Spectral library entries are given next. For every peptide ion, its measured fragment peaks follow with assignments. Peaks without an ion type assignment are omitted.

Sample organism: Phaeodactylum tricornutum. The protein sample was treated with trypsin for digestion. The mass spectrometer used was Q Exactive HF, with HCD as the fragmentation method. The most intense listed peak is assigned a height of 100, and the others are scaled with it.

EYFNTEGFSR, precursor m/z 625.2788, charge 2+
120.081; 100.0 [imm. F]
136.076; 84.2 [imm. Y]
175.119; 53.9 [y1+]
265.118; 45.3 [a2+]
409.222; 9.6 [y3+]
466.239; 30.7 [y4+]
578.266; 7.8 [y5-NH3+]
595.283; 12.5 [y5+]
696.325; 12.4 [y6+]
793.357; 7.9 [y7-NH3+]
810.381; 13.0 [y7+]
957.453; 10.3 [y8+]
Confidence: confident, 99%

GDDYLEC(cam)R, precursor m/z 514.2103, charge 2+
102.055; 9.7 [imm. E]
136.076; 100.0 [imm. Y]
158.093; 14.5 [y1-NH3+]
173.055; 10.5 [b2+]
175.119; 58.5 [y1+]
288.083; 13.0 [b3+]
335.148; 10.8 [y2+]
464.190; 25.7 [y3+]
577.275; 17.5 [y4+]
740.343; 10.8 [y5+]
Confidence: confident, 99%

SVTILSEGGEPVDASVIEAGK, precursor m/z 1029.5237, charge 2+
129.102; 22.0 [y1-H2O+]
130.086; 7.6 [y1-NH3+]
147.112; 9.0 [y1+]
159.113; 33.9 [a2+]
169.133; 8.3 [int(PV-CO)]
187.108; 51.6 [b2+]
187.143; 14.5 [int(TI-CO)]
197.128; 25.3 [int(PV)]
201.123; 26.0 [int(VT)]
204.134; 24.2 [y2+]
215.138; 34.2 [int(TI)]
243.133; 8.8 [int(IE)]
270.144; 100.0 [b3-H2O+]
275.171; 36.6 [y3+]
284.121; 9.3 [int(GEP)]
288.155; 94.2 [b3+]
312.155; 28.4 [int(PVD)]
383.234; 85.6 [b4-H2O+]
386.203; 7.6 [y4-H2O+]
401.238; 34.6 [b4+]
404.213; 24.0 [y4+]
514.320; 8.7 [b5+]
517.296; 40.8 [y5+]
569.292; 9.7 [int(PVDASV)]
616.364; 9.6 [y6+]
703.397; 10.3 [y7+]
774.430; 9.1 [y8+]
889.456; 12.9 [y9+]
1085.589; 70.8 [y11+]
1328.664; 34.2 [y14+]
1544.747; 20.7 [y16+]
Confidence: fairly confident, 90%